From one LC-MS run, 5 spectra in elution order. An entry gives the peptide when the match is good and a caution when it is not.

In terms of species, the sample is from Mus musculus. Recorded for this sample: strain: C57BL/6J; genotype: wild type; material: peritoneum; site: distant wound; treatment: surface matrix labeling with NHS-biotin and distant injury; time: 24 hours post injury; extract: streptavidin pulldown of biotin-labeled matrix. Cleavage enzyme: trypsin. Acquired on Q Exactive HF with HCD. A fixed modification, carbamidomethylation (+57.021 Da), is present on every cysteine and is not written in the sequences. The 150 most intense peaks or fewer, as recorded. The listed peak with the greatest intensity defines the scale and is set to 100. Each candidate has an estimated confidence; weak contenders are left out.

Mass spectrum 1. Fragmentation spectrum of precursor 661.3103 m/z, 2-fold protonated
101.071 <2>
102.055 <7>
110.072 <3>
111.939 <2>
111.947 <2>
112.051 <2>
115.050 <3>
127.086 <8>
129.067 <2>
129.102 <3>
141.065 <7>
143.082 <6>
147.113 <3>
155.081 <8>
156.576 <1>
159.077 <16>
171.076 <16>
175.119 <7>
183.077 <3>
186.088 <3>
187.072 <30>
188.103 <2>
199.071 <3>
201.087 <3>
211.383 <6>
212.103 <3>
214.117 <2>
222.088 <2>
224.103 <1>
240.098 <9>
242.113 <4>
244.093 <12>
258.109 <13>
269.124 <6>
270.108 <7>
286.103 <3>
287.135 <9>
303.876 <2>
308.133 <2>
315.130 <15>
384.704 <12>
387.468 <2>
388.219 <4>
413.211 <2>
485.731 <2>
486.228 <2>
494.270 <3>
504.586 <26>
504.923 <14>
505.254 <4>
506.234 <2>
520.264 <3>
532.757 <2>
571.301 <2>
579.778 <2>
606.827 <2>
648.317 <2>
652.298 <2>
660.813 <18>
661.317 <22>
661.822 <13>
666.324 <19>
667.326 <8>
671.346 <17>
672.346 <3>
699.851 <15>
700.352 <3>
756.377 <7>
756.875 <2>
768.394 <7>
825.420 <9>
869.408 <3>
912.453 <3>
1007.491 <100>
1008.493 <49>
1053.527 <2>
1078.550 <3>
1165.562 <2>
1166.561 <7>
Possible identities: no peptide assigned

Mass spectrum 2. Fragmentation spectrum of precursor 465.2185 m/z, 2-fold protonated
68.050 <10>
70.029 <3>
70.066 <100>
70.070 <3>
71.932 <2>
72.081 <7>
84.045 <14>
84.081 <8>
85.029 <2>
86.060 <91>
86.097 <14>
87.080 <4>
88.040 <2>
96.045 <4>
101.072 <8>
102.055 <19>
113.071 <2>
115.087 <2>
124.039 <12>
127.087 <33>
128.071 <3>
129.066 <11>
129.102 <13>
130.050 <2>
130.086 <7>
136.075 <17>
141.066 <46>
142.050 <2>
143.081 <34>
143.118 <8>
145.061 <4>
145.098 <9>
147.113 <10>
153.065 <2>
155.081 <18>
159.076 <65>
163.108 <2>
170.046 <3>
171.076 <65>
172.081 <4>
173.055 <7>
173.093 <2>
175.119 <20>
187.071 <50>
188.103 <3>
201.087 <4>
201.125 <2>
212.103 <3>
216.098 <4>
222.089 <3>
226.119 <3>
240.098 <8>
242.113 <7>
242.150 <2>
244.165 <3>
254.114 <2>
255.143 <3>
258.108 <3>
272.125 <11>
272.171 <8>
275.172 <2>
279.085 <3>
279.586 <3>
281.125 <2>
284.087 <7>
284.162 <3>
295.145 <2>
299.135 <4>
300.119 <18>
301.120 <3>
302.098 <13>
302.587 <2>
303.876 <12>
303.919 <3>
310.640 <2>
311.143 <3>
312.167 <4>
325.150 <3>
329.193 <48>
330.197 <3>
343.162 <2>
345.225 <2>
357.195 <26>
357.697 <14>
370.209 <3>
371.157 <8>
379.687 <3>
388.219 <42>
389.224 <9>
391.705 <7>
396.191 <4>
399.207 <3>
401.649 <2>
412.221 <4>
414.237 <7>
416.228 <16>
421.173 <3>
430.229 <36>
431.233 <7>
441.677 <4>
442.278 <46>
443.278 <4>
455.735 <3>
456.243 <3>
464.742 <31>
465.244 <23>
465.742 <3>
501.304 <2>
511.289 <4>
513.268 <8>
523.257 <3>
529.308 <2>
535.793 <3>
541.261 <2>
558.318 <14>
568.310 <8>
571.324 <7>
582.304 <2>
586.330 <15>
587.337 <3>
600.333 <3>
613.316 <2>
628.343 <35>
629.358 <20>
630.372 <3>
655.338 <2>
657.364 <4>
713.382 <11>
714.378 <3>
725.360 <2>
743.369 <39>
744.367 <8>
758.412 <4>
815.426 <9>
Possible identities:
- GEDGEIGPR (high, 95%)
Modified residues: none
Error: -2.8 ppm
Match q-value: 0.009
Residues the ladder does not order: G1-E2
Peak assignments: 70.066 is imm. P; 159.076 is a2; 187.071 is b2; 329.193 is y3; 442.278 is y4; 743.369 is y7; 628.343 is y6; 175.119 is y1; 102.055 is imm. E; 84.045 is imm. E-H2O; 86.097 is imm. L/I; 302.098 is b3; 272.171 is y2; 744.367 is y7 M+1; 571.324 is y5; 284.087 is b3-H2O; 312.167 is y3-NH3; 443.278 is y4 M+1; 330.197 is y3 M+1; 255.143 is y2-NH3; 725.360 is y7-H2O; 88.040 is imm. D

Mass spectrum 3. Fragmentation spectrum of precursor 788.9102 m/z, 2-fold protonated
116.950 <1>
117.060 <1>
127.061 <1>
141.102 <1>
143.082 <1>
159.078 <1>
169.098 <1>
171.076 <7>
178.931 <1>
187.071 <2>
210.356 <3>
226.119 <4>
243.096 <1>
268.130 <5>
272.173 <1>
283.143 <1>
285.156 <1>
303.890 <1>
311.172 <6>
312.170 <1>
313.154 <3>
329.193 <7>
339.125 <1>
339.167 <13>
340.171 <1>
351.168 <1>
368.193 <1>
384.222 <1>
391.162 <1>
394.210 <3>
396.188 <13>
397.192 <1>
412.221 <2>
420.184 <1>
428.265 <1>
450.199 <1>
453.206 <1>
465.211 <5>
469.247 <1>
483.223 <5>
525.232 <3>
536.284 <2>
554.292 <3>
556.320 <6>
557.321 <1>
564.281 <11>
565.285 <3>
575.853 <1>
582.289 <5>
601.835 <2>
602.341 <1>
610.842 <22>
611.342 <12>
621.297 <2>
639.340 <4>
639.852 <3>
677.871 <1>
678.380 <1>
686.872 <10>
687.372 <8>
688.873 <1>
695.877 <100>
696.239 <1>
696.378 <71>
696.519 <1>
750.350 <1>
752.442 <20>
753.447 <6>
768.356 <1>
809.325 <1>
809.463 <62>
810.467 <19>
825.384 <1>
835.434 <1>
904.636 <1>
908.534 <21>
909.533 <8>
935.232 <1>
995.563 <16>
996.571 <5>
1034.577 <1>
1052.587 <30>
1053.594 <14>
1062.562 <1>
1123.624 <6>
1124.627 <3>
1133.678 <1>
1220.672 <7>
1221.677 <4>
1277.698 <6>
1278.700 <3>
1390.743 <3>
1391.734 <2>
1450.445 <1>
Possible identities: unknown

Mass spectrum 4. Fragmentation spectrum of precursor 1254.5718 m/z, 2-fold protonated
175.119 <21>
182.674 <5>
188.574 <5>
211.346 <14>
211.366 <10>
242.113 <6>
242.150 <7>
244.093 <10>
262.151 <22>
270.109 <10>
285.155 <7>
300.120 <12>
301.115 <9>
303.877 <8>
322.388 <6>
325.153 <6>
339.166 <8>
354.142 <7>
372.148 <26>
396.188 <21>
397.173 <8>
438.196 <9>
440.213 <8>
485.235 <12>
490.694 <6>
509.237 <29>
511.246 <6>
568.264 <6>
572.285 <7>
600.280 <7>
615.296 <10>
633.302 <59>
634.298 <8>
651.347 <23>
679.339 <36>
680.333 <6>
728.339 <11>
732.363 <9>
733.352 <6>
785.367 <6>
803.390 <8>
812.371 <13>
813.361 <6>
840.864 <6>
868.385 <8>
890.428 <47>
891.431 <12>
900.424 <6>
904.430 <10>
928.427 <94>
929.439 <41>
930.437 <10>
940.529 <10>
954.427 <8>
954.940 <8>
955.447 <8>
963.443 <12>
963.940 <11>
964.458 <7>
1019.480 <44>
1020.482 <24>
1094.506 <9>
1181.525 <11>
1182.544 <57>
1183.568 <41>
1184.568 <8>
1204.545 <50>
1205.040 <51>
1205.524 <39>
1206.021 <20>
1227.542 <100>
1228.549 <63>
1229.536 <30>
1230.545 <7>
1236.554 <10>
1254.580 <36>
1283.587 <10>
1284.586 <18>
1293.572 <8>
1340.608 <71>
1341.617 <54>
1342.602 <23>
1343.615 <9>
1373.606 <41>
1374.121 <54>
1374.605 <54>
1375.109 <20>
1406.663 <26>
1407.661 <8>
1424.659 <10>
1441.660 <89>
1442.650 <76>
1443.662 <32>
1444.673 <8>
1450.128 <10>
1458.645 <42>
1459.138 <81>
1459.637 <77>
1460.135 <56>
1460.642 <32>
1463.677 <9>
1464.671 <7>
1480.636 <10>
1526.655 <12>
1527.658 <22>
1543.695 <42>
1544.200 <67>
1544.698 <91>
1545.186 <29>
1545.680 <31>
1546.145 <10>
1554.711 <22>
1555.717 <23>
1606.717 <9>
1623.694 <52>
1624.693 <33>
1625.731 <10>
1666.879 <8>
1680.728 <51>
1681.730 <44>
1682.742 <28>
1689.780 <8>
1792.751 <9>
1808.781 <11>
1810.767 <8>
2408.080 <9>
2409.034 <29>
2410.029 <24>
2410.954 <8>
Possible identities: no peptide assigned

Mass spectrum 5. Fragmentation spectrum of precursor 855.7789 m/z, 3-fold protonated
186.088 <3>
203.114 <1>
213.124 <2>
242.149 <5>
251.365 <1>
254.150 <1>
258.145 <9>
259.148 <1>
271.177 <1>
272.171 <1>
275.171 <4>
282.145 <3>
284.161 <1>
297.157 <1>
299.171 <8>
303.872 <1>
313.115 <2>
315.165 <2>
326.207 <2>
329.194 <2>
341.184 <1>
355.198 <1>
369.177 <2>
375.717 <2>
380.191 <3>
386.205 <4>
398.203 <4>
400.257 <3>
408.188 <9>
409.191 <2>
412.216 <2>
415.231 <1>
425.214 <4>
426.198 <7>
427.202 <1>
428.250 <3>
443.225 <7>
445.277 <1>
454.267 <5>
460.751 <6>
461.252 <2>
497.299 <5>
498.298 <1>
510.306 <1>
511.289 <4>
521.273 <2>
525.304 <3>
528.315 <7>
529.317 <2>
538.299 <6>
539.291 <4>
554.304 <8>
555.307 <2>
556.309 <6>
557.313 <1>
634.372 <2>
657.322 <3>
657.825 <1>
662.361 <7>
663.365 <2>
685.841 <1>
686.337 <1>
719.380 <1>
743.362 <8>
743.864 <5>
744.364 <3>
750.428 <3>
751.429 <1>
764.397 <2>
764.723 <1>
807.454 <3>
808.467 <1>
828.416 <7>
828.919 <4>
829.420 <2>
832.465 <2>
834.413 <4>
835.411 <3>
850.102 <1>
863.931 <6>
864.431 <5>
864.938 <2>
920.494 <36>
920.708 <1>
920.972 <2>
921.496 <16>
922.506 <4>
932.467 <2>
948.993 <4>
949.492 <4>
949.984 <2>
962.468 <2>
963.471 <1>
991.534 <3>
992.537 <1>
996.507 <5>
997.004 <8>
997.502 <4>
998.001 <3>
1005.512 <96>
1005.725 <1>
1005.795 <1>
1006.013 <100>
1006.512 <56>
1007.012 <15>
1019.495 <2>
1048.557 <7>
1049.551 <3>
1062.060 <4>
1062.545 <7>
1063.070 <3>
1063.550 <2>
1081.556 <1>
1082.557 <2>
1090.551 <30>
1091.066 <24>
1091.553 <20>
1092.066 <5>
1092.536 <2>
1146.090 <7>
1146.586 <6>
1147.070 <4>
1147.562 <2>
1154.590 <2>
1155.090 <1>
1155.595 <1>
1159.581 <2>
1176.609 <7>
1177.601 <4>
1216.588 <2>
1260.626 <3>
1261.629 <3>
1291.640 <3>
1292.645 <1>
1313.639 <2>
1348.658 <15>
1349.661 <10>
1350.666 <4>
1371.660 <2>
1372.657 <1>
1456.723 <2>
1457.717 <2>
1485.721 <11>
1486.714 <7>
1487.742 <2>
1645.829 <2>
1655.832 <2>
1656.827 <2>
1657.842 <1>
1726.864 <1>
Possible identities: unknown